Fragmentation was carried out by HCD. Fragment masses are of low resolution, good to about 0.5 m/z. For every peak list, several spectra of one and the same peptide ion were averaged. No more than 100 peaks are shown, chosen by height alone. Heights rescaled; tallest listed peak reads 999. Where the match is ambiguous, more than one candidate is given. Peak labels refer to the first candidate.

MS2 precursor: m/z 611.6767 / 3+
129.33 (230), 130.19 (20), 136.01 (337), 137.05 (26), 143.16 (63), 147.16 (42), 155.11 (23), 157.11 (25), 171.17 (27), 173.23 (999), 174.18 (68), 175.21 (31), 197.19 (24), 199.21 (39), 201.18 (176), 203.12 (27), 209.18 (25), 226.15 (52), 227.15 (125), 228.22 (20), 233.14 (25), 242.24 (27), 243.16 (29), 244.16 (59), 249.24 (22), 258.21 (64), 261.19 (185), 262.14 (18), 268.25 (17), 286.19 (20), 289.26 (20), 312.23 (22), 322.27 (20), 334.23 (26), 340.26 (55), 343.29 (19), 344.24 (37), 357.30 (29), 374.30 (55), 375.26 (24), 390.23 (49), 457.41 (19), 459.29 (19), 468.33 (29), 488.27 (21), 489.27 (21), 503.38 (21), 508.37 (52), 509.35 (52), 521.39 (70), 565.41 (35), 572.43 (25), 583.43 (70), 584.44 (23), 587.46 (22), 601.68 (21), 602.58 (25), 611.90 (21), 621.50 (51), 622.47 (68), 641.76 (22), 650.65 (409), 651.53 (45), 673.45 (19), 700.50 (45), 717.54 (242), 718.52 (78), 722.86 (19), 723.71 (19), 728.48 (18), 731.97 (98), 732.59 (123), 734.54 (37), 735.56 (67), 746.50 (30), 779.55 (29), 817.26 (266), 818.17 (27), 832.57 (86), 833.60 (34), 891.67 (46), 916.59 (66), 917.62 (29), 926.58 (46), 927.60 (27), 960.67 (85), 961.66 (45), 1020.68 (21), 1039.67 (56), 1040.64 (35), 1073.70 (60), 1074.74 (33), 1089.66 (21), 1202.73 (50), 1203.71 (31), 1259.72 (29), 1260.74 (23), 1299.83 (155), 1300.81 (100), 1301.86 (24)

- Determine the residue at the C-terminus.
  K = lysine.

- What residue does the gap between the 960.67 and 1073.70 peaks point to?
  Observed difference: 113.03. Matching residue: leucine or isoleucine (L/I). Residue mass: 113.08.

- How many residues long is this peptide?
  16 residues long.

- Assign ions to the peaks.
  147.16,y1 +K
261.19,y2 +N
374.30,y3 +I
521.39,y4 +F
717.54,y6 +PV
832.57,y7 +D
960.67,y8 +K
1073.70,y9 +I
1202.73,y10 +E
1299.83,y11 +P
650.65,y11 2+
731.97,y12 2+ +Y
817.26,y14 2+ +GI
201.18,b2 +TV
258.21,b3 +G
244.16,y2-NH3
357.30,y3-NH3
503.38,y4-H2O
700.50,y6-NH3
173.23,a2
136.01,Imm-Y
718.52,y6 13C
833.60,y7 13C
961.66,y8 13C
1074.74,y9 13C
1203.71,y10 13C
1300.81,y11 13C

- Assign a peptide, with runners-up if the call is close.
  TVGIYPEIKDPVFINK - confident, 99%

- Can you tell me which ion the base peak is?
  The ion a2 gives the peak at m/z 173.23; it corresponds to the first 2 residues (TV), charge 1+, minus CO.